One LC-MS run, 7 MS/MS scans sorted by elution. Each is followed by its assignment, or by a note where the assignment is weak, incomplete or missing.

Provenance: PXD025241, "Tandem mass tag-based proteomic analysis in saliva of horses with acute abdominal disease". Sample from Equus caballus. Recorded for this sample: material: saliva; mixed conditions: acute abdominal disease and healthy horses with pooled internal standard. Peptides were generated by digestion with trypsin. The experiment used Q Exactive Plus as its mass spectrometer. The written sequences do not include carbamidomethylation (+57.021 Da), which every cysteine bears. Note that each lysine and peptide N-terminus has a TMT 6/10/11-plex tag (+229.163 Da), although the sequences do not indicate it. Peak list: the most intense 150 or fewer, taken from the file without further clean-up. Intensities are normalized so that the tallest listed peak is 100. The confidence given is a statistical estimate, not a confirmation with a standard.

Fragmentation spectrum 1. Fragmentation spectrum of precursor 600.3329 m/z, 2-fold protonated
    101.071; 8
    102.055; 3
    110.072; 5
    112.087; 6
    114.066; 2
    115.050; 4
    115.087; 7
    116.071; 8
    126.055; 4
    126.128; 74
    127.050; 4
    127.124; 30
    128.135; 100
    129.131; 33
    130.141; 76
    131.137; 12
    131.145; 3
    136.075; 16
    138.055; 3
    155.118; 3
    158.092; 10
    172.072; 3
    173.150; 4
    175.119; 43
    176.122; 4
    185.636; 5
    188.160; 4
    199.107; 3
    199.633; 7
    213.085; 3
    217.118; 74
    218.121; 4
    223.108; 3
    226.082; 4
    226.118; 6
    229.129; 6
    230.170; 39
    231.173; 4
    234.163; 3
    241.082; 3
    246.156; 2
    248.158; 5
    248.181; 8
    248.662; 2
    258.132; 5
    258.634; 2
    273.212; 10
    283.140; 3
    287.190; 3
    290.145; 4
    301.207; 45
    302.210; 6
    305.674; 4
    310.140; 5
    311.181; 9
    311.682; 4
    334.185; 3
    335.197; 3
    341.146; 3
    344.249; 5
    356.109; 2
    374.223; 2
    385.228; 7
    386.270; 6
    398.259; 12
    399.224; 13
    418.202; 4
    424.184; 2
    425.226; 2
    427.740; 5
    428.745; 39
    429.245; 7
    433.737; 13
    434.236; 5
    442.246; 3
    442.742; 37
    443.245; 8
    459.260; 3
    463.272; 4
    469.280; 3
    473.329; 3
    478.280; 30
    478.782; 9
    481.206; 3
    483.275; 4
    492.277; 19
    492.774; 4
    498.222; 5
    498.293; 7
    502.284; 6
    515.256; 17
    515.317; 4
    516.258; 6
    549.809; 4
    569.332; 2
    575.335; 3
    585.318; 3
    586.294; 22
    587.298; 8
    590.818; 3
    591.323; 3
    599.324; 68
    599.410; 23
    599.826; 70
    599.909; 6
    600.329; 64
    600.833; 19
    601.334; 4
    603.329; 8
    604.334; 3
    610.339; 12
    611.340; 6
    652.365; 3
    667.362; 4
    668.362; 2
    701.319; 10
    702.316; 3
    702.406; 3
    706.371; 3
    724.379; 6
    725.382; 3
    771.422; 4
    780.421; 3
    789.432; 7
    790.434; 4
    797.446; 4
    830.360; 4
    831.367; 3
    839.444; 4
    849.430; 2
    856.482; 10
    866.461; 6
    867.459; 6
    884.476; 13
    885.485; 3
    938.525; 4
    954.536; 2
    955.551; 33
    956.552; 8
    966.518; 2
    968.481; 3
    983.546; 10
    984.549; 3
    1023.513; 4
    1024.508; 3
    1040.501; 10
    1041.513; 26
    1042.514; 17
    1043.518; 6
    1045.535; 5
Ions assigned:
175.119	y1 +R
246.156	y2 +A
287.190	b1 +G
374.223	b2 +S
502.284	b3 +Q
603.329	b4 +T
702.406	b5 +V
789.432	b6 +S
1023.513	b8 +YA
158.092	y1-NH3
229.129	y2-NH3
585.318	b4-H2O
586.294	b4-NH3
771.422	b6-H2O
575.335	a4
590.818	parent-NH3^2
599.324	parent^2
101.071	imm Q
112.087	imm R-NH3
136.075	imm Y
230.170	cleaved tag
126.128	tag reporter
127.124	tag reporter
128.135	tag reporter
129.131	tag reporter
130.141	tag reporter
131.137	tag reporter
131.145	tag reporter
176.122	y1 isotope
231.173	cleaved tag isotope
587.298	b4-NH3 isotope
591.323	parent-NH3^2 isotope
599.826	parent^2 isotope
600.329	parent^2 2nd isotope
600.833	parent^2 3rd isotope
604.334	b4 isotope
790.434	b6 isotope
1024.508	b8 isotope
Best match: GSQTVSYAR with an M+2 precursor
How sure: 0.90
Cleavages seen: 8 of 8
Order taken from the database: none

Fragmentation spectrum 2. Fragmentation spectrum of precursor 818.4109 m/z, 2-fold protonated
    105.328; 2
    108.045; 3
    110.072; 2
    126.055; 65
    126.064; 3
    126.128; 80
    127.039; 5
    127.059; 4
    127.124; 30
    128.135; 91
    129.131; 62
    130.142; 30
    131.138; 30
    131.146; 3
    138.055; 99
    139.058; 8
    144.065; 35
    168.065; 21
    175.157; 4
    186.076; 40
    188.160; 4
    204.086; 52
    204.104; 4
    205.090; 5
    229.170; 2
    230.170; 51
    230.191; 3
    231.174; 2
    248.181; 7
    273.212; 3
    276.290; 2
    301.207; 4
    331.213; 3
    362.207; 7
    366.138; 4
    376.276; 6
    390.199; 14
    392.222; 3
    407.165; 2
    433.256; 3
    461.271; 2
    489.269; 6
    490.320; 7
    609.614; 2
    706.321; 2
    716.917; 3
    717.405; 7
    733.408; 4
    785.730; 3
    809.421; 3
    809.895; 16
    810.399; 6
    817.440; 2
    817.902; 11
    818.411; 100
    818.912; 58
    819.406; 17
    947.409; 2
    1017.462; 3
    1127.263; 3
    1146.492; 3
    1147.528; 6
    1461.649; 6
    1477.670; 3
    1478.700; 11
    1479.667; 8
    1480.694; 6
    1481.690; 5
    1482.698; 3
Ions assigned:
376.276	y1 +K
490.320	y2 +N
733.408	y4 +NE
390.199	b1 +C
489.269	b2 +V
1017.462	b7
1146.492	b8 +E
362.207	a1
461.271	a2
809.895	parent-NH3^2
818.411	parent^2
230.170	cleaved tag
126.128	tag reporter
127.124	tag reporter
128.135	tag reporter
129.131	tag reporter
130.142	tag reporter
131.138	tag reporter
131.146	tag reporter
231.174	cleaved tag isotope
810.399	parent-NH3^2 isotope
818.912	parent^2 isotope
819.406	parent^2 2nd isotope
Best match: CVGNNENENK
How sure: 0.85
Other contenders: anything else (0.15)
Cleavages seen: 6 of 9
Order taken from the database: G3-E6

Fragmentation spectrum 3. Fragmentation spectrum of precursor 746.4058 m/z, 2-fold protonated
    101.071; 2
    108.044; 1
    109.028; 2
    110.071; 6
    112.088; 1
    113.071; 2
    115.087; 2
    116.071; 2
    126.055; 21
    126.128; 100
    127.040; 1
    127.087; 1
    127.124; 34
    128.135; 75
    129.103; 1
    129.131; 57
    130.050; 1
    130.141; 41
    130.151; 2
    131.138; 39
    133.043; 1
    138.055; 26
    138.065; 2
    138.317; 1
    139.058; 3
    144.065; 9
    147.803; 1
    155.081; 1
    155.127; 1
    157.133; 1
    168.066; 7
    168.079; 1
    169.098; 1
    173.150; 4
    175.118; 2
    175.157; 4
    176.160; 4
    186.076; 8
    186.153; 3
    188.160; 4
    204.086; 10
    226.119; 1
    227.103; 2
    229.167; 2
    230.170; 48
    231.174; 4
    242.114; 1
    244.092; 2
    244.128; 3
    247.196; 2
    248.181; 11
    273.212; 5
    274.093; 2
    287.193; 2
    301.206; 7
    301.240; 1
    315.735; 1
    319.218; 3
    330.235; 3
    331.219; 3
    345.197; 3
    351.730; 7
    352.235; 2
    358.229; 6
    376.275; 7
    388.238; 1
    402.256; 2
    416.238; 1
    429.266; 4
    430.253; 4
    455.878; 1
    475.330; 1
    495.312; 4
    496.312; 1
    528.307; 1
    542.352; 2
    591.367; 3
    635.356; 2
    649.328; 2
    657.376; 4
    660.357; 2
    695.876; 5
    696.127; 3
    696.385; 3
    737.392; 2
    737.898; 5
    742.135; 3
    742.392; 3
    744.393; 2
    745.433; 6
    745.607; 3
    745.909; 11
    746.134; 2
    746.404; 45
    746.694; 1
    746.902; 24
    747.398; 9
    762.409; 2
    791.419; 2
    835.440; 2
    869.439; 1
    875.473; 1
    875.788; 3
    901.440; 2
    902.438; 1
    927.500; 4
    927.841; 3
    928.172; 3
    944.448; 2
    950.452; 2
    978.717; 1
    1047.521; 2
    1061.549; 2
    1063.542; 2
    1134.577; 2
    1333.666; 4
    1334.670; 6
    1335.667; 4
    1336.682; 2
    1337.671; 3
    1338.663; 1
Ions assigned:
376.275	y1 +K
591.367	y3 +TN
835.440	y5 +ED
950.452	y6 +D
1063.542	y7 +I
1134.577	y8 +A
358.229	b1 +Q
429.266	b2 +A
542.352	b3 +I
657.376	b4 +D
901.440	b6 +ED
330.235	a1
737.392	parent-H2O^2
737.898	parent-NH3^2
746.404	parent^2
101.071	imm Q
230.170	cleaved tag
126.128	tag reporter
127.124	tag reporter
128.135	tag reporter
129.131	tag reporter
130.141	tag reporter
131.138	tag reporter
231.174	cleaved tag isotope
746.902	parent^2 isotope
747.398	parent^2 2nd isotope
902.438	b6 isotope
Best match: QAIDEDTNK
How sure: 0.75
Other contenders: anything else (0.25)

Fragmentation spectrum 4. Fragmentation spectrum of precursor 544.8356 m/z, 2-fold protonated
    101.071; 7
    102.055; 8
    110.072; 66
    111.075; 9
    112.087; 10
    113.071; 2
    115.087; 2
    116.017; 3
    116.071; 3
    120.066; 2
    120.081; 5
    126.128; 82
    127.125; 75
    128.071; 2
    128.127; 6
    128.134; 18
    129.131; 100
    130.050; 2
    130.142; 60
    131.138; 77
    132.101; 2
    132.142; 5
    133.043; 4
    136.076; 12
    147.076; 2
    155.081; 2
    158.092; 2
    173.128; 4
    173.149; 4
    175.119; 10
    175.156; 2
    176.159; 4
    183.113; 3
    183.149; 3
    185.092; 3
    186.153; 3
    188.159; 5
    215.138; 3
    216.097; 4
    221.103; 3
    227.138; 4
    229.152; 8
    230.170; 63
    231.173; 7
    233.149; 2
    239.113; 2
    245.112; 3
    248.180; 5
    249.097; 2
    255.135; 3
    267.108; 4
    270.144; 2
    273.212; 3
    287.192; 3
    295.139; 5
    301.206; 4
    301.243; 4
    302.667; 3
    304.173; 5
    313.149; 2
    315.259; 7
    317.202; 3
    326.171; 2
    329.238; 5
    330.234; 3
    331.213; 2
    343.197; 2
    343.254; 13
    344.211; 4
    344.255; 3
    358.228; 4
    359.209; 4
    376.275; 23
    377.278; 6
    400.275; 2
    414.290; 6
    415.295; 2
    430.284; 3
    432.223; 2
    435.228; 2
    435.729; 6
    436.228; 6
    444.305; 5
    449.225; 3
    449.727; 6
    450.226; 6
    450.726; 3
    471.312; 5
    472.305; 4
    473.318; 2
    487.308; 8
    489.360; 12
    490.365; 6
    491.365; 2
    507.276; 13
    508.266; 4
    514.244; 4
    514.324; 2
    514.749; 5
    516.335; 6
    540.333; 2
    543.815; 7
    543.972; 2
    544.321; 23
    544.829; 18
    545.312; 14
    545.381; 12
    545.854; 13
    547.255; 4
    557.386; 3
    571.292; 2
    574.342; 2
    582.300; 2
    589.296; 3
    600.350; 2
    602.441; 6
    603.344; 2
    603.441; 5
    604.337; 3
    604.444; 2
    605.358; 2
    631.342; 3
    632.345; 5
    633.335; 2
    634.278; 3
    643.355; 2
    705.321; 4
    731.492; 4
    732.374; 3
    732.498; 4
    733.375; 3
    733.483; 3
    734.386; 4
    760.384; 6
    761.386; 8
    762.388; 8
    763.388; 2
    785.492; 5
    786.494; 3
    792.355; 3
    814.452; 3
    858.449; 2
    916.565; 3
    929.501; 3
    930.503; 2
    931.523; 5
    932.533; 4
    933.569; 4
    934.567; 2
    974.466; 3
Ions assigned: no assignments
Best match: no confident match

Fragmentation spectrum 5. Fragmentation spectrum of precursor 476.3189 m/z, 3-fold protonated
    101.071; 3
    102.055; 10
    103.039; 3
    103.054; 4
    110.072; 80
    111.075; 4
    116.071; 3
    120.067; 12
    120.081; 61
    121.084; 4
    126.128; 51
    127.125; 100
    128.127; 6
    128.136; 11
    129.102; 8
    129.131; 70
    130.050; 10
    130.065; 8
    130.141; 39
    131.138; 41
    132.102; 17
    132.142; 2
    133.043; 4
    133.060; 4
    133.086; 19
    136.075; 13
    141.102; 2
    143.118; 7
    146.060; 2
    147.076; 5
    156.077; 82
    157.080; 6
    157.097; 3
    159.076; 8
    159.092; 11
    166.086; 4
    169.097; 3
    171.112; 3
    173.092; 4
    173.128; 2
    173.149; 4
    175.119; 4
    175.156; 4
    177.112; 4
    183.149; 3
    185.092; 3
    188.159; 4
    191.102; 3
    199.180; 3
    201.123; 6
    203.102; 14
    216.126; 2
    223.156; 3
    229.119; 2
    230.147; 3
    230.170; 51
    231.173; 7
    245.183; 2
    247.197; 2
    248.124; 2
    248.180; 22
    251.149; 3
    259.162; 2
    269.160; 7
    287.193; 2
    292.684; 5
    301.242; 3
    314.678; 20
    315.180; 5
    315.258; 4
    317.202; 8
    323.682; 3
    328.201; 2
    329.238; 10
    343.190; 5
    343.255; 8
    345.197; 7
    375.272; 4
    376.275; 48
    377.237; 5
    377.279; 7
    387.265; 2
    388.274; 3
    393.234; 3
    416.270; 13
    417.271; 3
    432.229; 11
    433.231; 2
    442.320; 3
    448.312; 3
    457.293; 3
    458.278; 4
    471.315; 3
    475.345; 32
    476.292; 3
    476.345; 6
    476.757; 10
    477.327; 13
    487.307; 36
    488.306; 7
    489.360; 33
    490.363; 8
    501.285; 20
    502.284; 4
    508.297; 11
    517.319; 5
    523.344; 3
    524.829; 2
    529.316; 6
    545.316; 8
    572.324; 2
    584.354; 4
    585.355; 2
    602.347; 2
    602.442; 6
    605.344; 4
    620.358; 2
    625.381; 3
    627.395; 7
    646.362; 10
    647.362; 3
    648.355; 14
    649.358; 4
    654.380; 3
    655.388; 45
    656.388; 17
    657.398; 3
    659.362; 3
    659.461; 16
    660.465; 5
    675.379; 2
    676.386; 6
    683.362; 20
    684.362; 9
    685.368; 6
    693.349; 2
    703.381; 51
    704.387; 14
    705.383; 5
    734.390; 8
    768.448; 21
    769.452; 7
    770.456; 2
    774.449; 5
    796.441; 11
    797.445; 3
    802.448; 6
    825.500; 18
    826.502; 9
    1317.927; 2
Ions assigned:
376.275	y1 +K
489.360	y2 +I
245.183	y2^2
602.442	y3 +L
659.461	y4 +G
317.202	b1 +S
416.270	b2 +V
487.307	b3 +A
584.354	b4 +P
655.388	b5 +A
825.500	b7 +LG
388.274	a2
230.170	cleaved tag
126.128	tag reporter
127.125	tag reporter
128.127	tag reporter
128.136	tag reporter
129.131	tag reporter
130.141	tag reporter
131.138	tag reporter
132.142	tag reporter isotope
231.173	cleaved tag isotope
377.279	y1 isotope
417.271	b2 isotope
488.306	b3 isotope
490.363	y2 isotope
585.355	b4 isotope
656.388	b5 isotope
657.398	b5 2nd isotope
660.465	y4 isotope
826.502	b7 isotope
Best match: SVAPALGLIK
How sure: 0.99
Cleavages seen: 9 of 9
Order taken from the database: none

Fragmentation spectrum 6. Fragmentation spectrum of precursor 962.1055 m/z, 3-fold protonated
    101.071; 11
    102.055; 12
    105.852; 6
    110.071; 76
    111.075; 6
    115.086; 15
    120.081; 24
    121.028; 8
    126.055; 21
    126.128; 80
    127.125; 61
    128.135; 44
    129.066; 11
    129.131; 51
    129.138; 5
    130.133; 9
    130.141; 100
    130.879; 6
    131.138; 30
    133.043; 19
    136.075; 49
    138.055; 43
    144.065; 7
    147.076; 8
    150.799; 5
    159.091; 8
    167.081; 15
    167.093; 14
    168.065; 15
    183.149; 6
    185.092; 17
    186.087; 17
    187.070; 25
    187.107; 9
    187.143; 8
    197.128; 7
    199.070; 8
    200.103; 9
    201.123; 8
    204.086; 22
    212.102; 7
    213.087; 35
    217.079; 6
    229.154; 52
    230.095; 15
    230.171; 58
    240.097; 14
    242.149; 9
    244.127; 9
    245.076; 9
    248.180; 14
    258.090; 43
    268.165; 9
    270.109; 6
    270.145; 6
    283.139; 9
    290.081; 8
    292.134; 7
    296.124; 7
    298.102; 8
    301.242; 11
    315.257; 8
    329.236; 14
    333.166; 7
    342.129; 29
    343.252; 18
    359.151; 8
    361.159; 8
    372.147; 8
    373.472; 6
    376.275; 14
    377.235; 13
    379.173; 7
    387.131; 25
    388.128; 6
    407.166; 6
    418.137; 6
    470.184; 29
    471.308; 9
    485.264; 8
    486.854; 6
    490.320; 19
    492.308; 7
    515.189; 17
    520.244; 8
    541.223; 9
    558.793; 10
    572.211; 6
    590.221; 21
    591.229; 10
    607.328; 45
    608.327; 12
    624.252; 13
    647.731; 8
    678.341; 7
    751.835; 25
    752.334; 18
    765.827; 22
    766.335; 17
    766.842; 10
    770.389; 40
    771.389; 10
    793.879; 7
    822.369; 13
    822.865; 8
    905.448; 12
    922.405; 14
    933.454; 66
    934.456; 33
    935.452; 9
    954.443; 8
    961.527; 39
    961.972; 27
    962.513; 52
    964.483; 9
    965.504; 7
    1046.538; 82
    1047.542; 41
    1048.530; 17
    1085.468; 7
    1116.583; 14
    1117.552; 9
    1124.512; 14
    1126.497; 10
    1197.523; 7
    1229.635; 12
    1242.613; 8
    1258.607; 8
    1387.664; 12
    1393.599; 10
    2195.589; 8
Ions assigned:
590.221	y5
329.236	b1 +V
492.308	b2 +Y
607.328	b3 +D
770.389	b4 +Y
933.454	b5 +Y
1046.538	b6 +L
1258.607	b8 +PD
1387.664	b9 +E
186.087	y2-H2O
187.070	y2-NH3
572.211	y5-H2O
301.242	a1
342.129	int(PDE)
387.131	int(PCE)
418.137	int(CEQ)
470.184	int(PDEQ)
515.189	int(PCEQ)
541.223	int(PDEQA)
101.071	imm Q
102.055	imm E
133.043	imm C(cam)
136.075	imm Y
230.171	cleaved tag
126.128	tag reporter
127.125	tag reporter
128.135	tag reporter
129.131	tag reporter
129.138	tag reporter
130.133	tag reporter
130.141	tag reporter
131.138	tag reporter
591.229	y5 isotope
608.327	b3 isotope
771.389	b4 isotope
934.456	b5 isotope
935.452	b5 2nd isotope
1047.542	b6 isotope
Best match: VYDYYLPDEQATIQYSDPCEQG with an M+1 precursor
How sure: 0.90
Cleavages seen: 9 of 21
Order taken from the database: P7-D8, Q10-D17, P18-G22

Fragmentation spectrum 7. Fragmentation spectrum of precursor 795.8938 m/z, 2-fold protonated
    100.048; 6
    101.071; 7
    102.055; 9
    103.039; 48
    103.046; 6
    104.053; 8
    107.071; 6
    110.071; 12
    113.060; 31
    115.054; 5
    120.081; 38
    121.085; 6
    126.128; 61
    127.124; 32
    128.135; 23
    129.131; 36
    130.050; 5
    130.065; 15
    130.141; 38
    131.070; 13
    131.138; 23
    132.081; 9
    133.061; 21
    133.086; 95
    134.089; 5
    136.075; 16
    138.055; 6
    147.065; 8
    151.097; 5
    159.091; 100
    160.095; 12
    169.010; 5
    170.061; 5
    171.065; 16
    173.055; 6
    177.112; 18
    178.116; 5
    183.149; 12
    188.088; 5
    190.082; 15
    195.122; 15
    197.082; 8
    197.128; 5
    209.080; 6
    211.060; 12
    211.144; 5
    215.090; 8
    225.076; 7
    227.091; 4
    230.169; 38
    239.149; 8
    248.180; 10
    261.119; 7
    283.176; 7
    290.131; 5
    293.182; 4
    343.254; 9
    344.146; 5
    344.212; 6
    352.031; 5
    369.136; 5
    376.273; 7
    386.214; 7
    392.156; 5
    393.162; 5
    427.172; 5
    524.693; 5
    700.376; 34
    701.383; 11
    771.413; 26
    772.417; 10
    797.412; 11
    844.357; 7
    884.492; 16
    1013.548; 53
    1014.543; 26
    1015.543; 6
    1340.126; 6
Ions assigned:
133.061	y1 +N
190.082	y2 +G
261.119	y3 +A
392.156	y4 +M
344.212	b1 +N
700.376	b4 +IQD
771.413	b5 +A
884.492	b6 +L
1013.548	b7 +E
173.055	y2-NH3
101.071	imm Q
102.055	imm E
104.053	imm M
159.091	imm W
230.169	cleaved tag
126.128	tag reporter
127.124	tag reporter
128.135	tag reporter
129.131	tag reporter
130.141	tag reporter
131.138	tag reporter
160.095	imm W isotope
701.383	b4 isotope
772.417	b5 isotope
1014.543	b7 isotope
1015.543	b7 2nd isotope
Best match: NIQDALEWMAGN
How sure: 0.99
Cleavages seen: 9 of 11
Order taken from the database: I2-D4